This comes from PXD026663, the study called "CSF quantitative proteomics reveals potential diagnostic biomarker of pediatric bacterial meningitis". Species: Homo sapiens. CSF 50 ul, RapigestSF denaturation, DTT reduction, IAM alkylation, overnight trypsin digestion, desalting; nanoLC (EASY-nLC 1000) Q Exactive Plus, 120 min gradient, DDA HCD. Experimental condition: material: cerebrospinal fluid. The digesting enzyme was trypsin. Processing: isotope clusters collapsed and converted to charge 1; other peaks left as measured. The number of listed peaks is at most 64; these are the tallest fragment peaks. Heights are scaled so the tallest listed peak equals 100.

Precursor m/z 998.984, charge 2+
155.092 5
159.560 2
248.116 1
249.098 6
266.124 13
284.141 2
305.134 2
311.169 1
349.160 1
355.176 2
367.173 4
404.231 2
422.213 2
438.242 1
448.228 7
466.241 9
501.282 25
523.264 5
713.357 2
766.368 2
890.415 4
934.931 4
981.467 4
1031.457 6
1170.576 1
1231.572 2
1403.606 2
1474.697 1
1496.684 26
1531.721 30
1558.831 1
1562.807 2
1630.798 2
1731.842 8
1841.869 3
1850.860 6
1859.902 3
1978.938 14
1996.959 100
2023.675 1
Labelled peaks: nothing assigned
Candidate: no confident match
Neutral mass: 1995.953 Da